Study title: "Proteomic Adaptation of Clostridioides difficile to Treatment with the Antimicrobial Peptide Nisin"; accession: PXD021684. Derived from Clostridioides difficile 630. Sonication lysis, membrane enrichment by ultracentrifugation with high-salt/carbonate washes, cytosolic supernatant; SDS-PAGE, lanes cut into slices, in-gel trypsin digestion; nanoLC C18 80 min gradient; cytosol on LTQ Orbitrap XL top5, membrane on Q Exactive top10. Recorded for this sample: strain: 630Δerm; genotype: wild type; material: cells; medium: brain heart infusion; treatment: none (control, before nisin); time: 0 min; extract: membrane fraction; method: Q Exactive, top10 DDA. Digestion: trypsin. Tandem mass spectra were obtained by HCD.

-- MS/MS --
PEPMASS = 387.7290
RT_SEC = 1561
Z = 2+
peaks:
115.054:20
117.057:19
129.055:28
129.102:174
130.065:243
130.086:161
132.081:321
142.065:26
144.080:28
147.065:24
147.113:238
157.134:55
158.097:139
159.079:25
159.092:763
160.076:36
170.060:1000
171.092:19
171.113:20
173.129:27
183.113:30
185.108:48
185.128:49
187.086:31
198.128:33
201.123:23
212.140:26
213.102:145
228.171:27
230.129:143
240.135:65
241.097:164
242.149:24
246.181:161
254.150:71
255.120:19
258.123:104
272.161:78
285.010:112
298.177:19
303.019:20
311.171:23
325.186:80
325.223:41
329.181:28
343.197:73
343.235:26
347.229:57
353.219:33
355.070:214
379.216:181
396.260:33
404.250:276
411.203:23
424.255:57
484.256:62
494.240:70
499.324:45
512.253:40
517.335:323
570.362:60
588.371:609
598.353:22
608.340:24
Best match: WAIGTVK
Certainty: 0.99
Could also be: none
Modified residues: none
Chemical formula: C37H59N9O9
Calculated monoisotopic mass: 773.4436 Da
Precursor error: -0.2 ppm
Explained intensity: 53%
Order taken from the database: none
Explained peaks: y1-H2O at 129.10 | y1-NH3 at 130.09 | y1 at 147.11 | internal AI-CO at 157.13 | W immonium at 159.09 | internal IG at 171.11 | internal TV-CO at 173.13 | internal TV-H2O at 183.11 | internal AI at 185.13 | internal TV at 201.12 | y2-H2O at 228.17 | a2 at 230.13 | internal AIG at 242.15 | y2 at 246.18 | internal IGT-H2O at 254.15 | b2 at 258.12 | internal IGT at 272.16 | internal AIGT at 343.20 | y3 at 347.23 | precursor-NH3++ at 379.22 | y4 at 404.25 | y5-H2O at 499.32 | y5 at 517.34 | y6-H2O at 570.36 | y6 at 588.37